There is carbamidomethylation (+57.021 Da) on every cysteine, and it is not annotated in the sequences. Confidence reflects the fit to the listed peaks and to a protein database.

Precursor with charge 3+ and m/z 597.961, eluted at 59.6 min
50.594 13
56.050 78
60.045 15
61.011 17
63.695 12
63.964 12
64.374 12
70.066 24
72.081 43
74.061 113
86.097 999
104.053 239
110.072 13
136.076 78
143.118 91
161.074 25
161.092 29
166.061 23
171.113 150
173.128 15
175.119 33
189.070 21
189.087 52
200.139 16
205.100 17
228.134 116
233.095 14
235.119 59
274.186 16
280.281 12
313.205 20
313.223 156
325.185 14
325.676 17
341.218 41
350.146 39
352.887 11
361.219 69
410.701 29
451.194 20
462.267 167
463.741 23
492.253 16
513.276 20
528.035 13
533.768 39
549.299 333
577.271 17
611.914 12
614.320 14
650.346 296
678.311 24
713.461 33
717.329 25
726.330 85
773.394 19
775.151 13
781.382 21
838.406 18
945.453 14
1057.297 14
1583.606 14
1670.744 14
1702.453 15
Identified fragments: 86.097 is immonium L/I | 549.299 is y5 | 650.346 is y6 | 104.053 is immonium M | 462.267 is y4 | 313.223 is a4 | 171.113 is b2 | 228.134 is b3 | 74.061 is immonium T | 143.118 is a2 | 726.330 is y13^2+ | 136.076 is immonium Y | 361.219 is y3 | 235.119 is internal-PH | 189.087 is internal-TS | 72.081 is immonium V | 341.218 is b4 | 350.146 is internal-PHD | 175.119 is y1 | 410.701 is y8-H2O^2+ | 161.092 is internal-TS-CO | 161.074 is internal-GM-CO | 717.329 is y13-H2O^2+ | 70.066 is immonium P | 781.382 is y7 | 189.070 is internal-GM | 451.194 is internal-PHDT | 773.394 is b8-H2O | 838.406 is y8 | 325.676 is y6^2+ | 205.100 is internal-MT-CO | 200.139 is a3 | 274.186 is y2 | 60.045 is immonium S | 325.185 is internal-GGIP | 233.095 is internal-MT | 110.072 is immonium H
Best candidate: LGGIPHDTYGMTSTSVR, very strong, 99%
Chemical formula: C76H122N22O26S; Explained intensity: 87%; Cleavages seen: 11 of 16; From protein: NAD-specific glutamate dehydrogenase (CNAG_00879, J9VU39); Taxon: Cryptococcus neoformans; Measured neutral mass: 1790.861 Da; Residues the ladder does not order: L1-G2, P5-Y9

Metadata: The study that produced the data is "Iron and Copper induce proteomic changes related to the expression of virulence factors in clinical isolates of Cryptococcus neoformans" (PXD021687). The specimen is from Cryptococcus neoformans VNI. Recorded for this sample: strain: clinical isolate 2807 (VNI); material: cytoplasmic protein extract of yeast cells; medium: minimal medium. Digestion of the proteins employed trypsin. What were the spectra measured on? Q Exactive HF.